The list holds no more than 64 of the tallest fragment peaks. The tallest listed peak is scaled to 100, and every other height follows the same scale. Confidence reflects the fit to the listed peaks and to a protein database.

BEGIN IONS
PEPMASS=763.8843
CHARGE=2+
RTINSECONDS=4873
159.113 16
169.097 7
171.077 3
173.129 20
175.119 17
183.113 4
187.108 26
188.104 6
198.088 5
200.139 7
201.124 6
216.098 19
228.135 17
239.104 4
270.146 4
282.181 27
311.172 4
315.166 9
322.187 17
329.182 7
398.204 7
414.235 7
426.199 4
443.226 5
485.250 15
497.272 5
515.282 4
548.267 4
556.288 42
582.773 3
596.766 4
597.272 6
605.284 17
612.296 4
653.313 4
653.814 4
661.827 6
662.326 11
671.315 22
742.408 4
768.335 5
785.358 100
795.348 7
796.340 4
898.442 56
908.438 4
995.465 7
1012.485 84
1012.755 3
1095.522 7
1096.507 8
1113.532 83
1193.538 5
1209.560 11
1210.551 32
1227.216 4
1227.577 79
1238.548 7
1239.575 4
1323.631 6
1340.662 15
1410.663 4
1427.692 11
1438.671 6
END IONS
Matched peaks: 175.119 [y1 +R]; 322.187 [y2 +F]; 485.250 [y3 +Y]; 556.288 [y4 +A]; 671.315 [y5 +D]; 785.358 [y6 +N]; 898.442 [y7 +I]; 1012.485 [y8 +N]; 1113.532 [y9 +T]; 1227.577 [y10 +N]; 1340.662 [y11 +L]; 1427.692 [y12 +S]; 187.108 [b2 +VS]; 414.235 [b4 +LN]; 515.282 [b5 +T]; 742.408 [b7 +NI]; 768.335 [y6-NH3]; 995.465 [y8-NH3]; 1095.522 [y9-H2O]; 1096.507 [y9-NH3]; 548.267 [y9-H2O 2+]; 1209.560 [y10-H2O]; 1210.551 [y10-NH3]; 605.284 [y10-H2O 2+]; 1323.631 [y11-NH3]; 661.827 [y11-H2O 2+]; 662.326 [y11-NH3 2+]; 1410.663 [y12-NH3]; 169.097 [b2-H2O]; 282.181 [b3-H2O]; 497.272 [b5-H2O]; 612.296 [b6-NH3]; 159.113 [a2]; 173.129 [int. SL-CO]; 183.113 [int. SL-H2O]; 188.104 [int. NT-CO]; 198.088 [int. NT-H2O]; 200.139 [int. LN-CO]; 201.124 [int. SL]; 216.098 [int. NT]; 228.135 [int. LN]; 311.172 [int. LNT-H2O]; 315.166 [int. SLN]; 329.182 [int. LNT]; 443.226 [int. LNTN]
Rank 1: VSLNTNINDAYFR
Match confidence: 99%
Precursor mass error: +1.0 ppm; Bonds covered: 12 of 12; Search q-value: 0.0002; Measured neutral mass: 1525.754 Da

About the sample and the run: The study covers Ramazzottius varieornatus and Hypsibius exemplaris. Conditions of this sample: material: storage cells; treatment: starved 48 h. Digest: trypsin. Note that the data were acquired on Orbitrap Exploris 480 with HCD fragmentation.